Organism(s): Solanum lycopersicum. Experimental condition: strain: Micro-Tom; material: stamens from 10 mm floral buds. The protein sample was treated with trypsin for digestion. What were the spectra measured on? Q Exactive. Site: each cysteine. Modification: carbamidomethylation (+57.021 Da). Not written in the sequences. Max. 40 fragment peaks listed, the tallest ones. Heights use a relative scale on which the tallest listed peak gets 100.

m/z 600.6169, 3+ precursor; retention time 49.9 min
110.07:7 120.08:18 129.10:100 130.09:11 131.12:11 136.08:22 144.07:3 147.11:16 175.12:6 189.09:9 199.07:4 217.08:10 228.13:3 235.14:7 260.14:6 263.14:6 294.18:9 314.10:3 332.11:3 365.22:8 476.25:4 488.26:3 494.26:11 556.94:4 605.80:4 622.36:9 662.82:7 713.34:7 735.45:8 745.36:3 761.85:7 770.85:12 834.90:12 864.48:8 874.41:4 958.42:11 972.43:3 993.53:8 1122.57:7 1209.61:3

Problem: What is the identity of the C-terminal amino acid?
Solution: That is lysine (K).

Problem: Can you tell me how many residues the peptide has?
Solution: 15 residues.

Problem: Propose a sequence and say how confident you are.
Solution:
#1 MKDTDSEEELKEAFK, 99%

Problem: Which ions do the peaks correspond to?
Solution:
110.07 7 ?
120.08 18 immonium F
129.10 100 y1-18
130.09 11 y1-17
131.12 11 ?
136.08 22 ?
144.07 3 ?
147.11 16 y1
175.12 6 ?
189.09 9 internal-DT-28
199.07 4 internal-DT-18
217.08 10 internal-DT
228.13 3 ?
235.14 7 ?
260.14 6 b2
263.14 6 ?
294.18 9 y2
314.10 3 internal-DTD-18
332.11 3 internal-DTD
365.22 8 y3
476.25 4 y4-18
488.26 3 y8-18^2+
494.26 11 y4
556.94 4 y14^3+
605.80 4 ?
622.36 9 y5
662.82 7 y11^2+
713.34 7 y12^2+
735.45 8 y6
745.36 3 ?
761.85 7 y13-18^2+
770.85 12 y13^2+
834.90 12 y14^2+
864.48 8 y7
874.41 4 ?
958.42 11 ?
972.43 3 ?
993.53 8 y8
1122.57 7 y9
1209.61 3 y10